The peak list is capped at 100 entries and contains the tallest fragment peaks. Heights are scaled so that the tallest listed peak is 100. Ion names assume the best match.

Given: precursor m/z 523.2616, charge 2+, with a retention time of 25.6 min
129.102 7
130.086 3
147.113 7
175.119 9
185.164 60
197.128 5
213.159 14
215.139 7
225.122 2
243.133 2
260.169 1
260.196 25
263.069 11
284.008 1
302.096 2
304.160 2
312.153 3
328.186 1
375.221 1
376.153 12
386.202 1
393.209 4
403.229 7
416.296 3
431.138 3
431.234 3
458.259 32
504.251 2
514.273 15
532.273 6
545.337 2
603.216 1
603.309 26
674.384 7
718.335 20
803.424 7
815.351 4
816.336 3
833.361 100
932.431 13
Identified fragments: y_1+ +R = 175.119; y_2+ +E = 304.160; y_3+ +V = 403.229; y_4+ +E = 532.273; y_5+ +A = 603.309; y_6+ +D = 718.335; y_7+ +D = 833.361; y_8+ +V = 932.431; b_2+ +LV = 213.159; b_3+ +D = 328.186; y_3-NH3+ = 386.202; y_7-H2O+ = 815.351; y_7-NH3+ = 816.336; a_2+ = 185.164; internal-DDA = 302.096; internal-DDAE = 431.138
Likeliest peptide: LVDDAEVER (99%)
PTMs: none | Theoretical neutral mass: 1044.5088 Da | Source protein: bMERB domain-containing protein 1 (BMERB1, Q96MC5) | Position in protein: 130-138 | Residues whose order the peaks leave open: none

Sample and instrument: This sample is of Homo sapiens origin. Fragmentation was done with HCD.